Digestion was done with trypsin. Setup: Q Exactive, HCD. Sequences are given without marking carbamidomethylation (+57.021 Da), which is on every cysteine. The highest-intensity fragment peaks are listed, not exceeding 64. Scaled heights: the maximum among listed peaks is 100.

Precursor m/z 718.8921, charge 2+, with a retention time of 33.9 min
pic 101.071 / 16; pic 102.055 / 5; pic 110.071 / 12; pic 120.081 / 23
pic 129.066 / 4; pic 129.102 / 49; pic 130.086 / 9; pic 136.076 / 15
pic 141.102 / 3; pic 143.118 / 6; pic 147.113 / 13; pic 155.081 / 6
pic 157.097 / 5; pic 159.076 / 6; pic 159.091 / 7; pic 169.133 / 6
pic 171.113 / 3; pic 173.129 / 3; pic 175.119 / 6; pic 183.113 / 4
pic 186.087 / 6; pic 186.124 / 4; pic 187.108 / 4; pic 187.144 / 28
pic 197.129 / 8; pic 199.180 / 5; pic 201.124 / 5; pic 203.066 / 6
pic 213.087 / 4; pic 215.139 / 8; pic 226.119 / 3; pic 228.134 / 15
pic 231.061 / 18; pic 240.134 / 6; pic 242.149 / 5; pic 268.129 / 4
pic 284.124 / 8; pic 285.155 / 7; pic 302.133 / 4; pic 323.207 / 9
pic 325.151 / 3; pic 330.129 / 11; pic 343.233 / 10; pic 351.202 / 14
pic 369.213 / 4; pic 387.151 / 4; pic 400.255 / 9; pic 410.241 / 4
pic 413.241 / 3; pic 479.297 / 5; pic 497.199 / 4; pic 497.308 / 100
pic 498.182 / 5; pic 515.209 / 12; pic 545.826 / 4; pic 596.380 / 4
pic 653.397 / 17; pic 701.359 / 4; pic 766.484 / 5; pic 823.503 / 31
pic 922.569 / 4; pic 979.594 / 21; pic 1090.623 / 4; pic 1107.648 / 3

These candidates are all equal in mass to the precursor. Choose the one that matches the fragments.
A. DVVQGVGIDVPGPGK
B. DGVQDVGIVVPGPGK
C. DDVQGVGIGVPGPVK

The answer is C, DDVQGVGIGVPGPVK.

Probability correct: 99%
Labelled peaks: 101.071 [Imm-Q]; 129.102 [y(1)-H2O]; 130.086 [y(1)-NH3]; 143.118 [int GI-CO]; 147.113 [y(1)]; 155.081 [int PG]; 157.097 [int GV]; 169.133 [int VP-CO]; 171.113 [int GI]; 186.087 [int QG]; 197.129 [int VP]; 203.066 [a(2)]; 228.134 [int VQ]; 231.061 [b(2)]; 285.155 [int VQG]; 302.133 [a(3)]; 330.129 [b(3)]; 343.233 [y(3)]; 351.202 [int VPGP]; 400.255 [y(4)]; 497.199 [b(5)-H2O]; 497.308 [y(5)]; 498.182 [b(5)-NH3]; 515.209 [b(5)]; 596.380 [y(6)]; 653.397 [y(7)]; 766.484 [y(8)]; 823.503 [y(9)]; 922.569 [y(10)]; 979.594 [y(11)]; 1090.623 [y(12)-NH3]; 1107.648 [y(12)]